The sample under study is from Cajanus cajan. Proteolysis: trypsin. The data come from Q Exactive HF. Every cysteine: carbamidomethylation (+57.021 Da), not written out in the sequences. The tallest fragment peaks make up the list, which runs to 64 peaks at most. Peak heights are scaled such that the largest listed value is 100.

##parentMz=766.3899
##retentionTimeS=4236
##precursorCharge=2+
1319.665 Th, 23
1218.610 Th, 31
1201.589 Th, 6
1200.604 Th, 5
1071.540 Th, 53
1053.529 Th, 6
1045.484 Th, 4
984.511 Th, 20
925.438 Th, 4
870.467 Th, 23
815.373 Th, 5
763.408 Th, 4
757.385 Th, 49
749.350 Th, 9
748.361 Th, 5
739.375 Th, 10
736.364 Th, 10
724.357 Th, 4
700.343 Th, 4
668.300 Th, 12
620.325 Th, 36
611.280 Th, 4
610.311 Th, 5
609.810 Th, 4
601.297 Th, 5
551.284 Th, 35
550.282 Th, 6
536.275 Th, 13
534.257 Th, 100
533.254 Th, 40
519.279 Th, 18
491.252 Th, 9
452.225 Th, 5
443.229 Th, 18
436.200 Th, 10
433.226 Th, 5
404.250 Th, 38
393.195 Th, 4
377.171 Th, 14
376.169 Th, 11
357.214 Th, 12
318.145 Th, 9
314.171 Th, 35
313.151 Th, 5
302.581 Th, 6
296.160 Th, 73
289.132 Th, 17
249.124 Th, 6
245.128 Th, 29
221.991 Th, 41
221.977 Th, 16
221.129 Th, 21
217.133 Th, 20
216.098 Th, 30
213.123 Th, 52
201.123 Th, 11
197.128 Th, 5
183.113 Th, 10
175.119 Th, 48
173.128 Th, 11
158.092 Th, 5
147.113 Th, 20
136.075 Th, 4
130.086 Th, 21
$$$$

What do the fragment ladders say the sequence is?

Since the precursor at m/z 766.3899 has charge 2+, its neutral mass is 1530.765 Da.

y series (read from the C-terminus; start 19.018, water plus a proton):
y1 147.113: +128.095 = K
y? 404.250: +257.137 = tentatively E + K, or R + T, order unknown
y? 519.279: +115.029 = D
y? 620.325: +101.046 = T
y? 757.385: +137.060 = H
y? 870.467: +113.082 = L/I
y? 984.511: +114.044 = N
y? 1071.540: +87.029 = S
y? 1218.610: +147.070 = F
y? 1319.665: +101.055 = T
Subtracting the last y ion from MH+: 212.11 = a gap of unknown composition

Reading from the N-terminal end, the b series starts at a proton (1.007):
b? 213.123: +212.116 = a gap of unknown composition
b? 314.171: +101.048 = T

Together the steps give {212.116}TFSNLHTD{257.137}K, with each open stretch written as its mass. Any L could be I.

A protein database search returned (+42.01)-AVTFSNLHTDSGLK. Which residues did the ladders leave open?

212.116: (+42.01)-AV, 212.116 by calculation
257.137: SGL, 257.138 by calculation
Its calculated mass is 1530.768 Da, and the precursor gives 1530.765.

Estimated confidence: 0.99
Peaks accounted for: b(3)-H2O = 296.16; y(10) = 1071.54; b(2) = 213.12; y(7) = 757.39; y(4) = 404.25; y(6) = 620.33; b(3) = 314.17; y(11) = 1218.61; y(12) = 1319.67; y(8) = 870.47; internal TF-CO = 221.13; y(1)-NH3 = 130.09; y(9) = 984.51; y(1) = 147.11; y(5) = 519.28; b(4)-H2O = 443.23; y(10)++ = 536.28; internal VT = 201.12; internal VT-CO = 173.13; internal VT-H2O = 183.11; y(7)-H2O = 739.38; y(11)-NH3 = 1201.59; internal TF = 249.12; y(10)-H2O = 1053.53; y(11)++ isotope = 610.31; y(11)-NH3++ = 601.30; internal SNLH = 452.23; y(11)-H2O = 1200.60; y(11)++ = 609.81